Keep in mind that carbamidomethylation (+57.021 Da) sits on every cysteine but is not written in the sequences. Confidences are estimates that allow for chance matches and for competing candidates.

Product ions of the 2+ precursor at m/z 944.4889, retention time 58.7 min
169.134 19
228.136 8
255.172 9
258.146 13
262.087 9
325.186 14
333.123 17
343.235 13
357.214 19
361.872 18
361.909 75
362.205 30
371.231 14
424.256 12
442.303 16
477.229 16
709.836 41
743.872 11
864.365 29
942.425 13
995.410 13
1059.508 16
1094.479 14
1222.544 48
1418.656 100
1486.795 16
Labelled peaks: 362.205 -> y4 | 477.229 -> y5 | 864.365 -> y9 | 995.410 -> y10 | 1094.479 -> y11 | 1222.544 -> y13 | 1418.656 -> y15 | 709.836 -> y15 2+ | 357.214 -> b4 | 258.146 -> y3-NH3 | 228.136 -> int(VGA) | 325.186 -> int(PVGA) | 333.123 -> int(MNS) | 371.231 -> int(SLGL) | 424.256 -> int(PVGAV)
Possible peptides:
* VSLGLPVGAVMNSADN(deam)SGAK	good
Modified residues: deamidation on N16 | Formula: C79H134N22O29S | Calculated monoisotopic mass: 1886.9408 Da | Precursor error: +11.9 ppm | Cleavages seen: 8 of 19 | From protein: Large ribosomal subunit protein uL14 (rpl23, Q54G86) | Location: 13-32 | Precursor neutral mass: 1886.963 Da | Order not fixed by the main ion series: V1-G4, P6-V7, G8-A9, N12-D15, S17-K20

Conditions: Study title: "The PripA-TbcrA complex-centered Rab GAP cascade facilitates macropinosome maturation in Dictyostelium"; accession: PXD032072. Sampled organism(s): Dictyostelium discoideum. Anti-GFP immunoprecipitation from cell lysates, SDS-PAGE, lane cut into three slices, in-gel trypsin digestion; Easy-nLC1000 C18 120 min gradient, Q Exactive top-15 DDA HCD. The proteins underwent trypsin digestion. MS instrument: Q Exactive | fragmentation: HCD.